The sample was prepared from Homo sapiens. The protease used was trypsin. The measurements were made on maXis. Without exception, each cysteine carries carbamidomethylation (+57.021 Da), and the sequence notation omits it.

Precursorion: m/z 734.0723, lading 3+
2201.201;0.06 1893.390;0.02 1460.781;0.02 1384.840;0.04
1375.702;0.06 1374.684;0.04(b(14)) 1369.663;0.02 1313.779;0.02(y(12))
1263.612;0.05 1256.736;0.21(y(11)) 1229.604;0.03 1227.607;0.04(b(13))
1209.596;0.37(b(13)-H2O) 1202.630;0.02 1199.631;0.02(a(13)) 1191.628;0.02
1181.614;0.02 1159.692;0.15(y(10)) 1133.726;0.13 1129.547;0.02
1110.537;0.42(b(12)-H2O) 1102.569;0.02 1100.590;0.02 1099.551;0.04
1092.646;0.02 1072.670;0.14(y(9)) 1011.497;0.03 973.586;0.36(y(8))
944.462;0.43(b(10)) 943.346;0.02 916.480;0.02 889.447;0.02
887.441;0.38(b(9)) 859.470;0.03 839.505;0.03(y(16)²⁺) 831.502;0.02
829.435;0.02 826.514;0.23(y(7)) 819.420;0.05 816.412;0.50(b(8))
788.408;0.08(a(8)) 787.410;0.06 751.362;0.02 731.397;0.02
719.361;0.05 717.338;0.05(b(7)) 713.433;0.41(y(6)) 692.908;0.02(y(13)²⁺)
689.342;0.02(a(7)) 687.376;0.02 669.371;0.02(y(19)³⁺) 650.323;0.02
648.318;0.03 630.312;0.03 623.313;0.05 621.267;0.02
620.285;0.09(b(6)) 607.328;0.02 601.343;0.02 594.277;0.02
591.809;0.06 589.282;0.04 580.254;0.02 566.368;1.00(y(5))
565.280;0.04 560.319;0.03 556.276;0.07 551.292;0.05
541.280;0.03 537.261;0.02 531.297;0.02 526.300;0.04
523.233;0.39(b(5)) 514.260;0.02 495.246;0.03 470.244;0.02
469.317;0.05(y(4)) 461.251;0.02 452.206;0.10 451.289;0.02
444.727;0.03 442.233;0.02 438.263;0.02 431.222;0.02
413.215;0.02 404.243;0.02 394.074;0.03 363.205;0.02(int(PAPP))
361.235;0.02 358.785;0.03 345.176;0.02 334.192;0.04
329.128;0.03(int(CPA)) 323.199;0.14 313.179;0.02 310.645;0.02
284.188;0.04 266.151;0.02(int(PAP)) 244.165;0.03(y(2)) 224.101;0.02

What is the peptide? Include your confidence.
PPCPAPPVAGPSVFLFPPKPK, 0.99